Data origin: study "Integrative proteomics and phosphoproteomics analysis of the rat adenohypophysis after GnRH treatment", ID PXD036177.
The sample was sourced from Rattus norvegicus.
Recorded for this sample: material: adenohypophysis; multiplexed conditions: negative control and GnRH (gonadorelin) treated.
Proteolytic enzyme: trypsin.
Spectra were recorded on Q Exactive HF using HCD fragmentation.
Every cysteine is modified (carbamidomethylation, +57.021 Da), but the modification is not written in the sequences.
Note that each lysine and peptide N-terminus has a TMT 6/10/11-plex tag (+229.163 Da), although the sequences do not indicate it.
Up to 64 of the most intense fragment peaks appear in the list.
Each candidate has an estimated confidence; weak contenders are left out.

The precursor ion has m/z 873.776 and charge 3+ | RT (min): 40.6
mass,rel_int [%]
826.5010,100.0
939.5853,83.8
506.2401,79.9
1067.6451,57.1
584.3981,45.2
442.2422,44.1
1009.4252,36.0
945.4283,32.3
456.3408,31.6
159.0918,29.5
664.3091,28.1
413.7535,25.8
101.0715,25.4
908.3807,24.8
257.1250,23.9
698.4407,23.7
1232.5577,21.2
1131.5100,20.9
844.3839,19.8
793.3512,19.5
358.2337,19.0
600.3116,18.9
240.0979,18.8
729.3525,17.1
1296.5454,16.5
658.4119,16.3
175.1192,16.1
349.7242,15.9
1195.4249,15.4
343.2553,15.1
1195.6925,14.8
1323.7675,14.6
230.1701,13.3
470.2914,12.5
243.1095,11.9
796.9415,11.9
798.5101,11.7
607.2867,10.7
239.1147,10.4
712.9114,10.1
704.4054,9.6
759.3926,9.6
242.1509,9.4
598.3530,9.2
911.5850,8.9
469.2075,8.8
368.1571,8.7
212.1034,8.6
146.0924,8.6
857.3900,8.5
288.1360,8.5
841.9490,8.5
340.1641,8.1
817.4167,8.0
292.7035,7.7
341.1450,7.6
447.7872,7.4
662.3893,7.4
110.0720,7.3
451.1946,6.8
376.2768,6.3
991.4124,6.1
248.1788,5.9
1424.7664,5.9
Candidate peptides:
1) LLQNQIQQQTWTDEGTPSM[Oxidation]R, probability 99%
Molecular formula: C108[13C]4H180N31[15N]O38S
Calculated mass: 2618.2962 Da
Intensity explained: 75%
Cleavages seen: 16 of 19
Taxon: Rattus norvegicus
Measured neutral mass: 2618.306 Da
Fragment ions: b5 = 826.5010, b6 = 939.5853, y4 = 506.2401, b7 = 1067.6451, b3 = 584.3981, y4-CH4SO = 442.2422, y9 = 1009.4252, y9-CH4SO = 945.4283, b2 = 456.3408, W immonium = 159.0918, y6 = 664.3091, Q immonium = 101.0715, y8 = 908.3807, int(QQ) = 257.1250, b4 = 698.4407, y11-CH4SO = 1232.5577, y10-CH4SO = 1131.5100, y8-CH4SO = 844.3839, y7 = 793.3512, y6-CH4SO = 600.3116, y7-CH4SO = 729.3525, y11 = 1296.5454, y1 = 175.1192, b1 = 343.2553, b8 = 1195.6925, b9 = 1323.7675, cleaved tag = 230.1701, int(QN) = 243.1095, a5 = 798.5101, y5 = 607.2867, int(LQ) = 242.1509, a6 = 911.5850, int(TW) = 288.1360, y9-H2O = 991.4124